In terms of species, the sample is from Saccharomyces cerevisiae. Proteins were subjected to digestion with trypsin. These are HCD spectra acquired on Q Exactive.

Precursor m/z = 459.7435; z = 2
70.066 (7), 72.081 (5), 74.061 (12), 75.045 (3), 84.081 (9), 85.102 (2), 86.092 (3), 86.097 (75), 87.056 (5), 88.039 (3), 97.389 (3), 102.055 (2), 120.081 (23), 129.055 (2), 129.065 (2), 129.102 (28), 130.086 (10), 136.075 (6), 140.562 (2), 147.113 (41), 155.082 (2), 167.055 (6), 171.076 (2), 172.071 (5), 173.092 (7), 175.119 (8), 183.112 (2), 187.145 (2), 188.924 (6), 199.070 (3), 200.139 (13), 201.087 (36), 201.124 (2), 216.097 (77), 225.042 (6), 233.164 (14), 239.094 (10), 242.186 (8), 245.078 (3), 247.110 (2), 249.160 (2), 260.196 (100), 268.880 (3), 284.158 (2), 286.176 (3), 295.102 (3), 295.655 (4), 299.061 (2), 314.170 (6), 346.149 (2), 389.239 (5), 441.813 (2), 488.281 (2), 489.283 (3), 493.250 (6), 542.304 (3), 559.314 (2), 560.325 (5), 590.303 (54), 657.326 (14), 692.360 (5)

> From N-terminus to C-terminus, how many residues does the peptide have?
8 residues.

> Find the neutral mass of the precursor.
The calculation (m/z − 1.00728) × 2 returns 917.472 Da.

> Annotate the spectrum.
175.119 -> y1 +R | 493.250 -> y4 +GFN | 590.303 -> y5 +P | 295.655 -> y5^2 | 216.097 -> b2 +TN | 199.070 -> b2-NH3 | 74.061 -> a1 | 70.066 -> Imm-P | 86.097 -> Imm-L/I | 87.056 -> Imm-N | 120.081 -> Imm-F

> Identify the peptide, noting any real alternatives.
TNIPGFNR
ID confidence: probable, 85%
Not ruled out: something else (unlikely, 15%)

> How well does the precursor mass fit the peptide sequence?
Since the calculated m/z is 459.7432, the error works out to +0.6 ppm.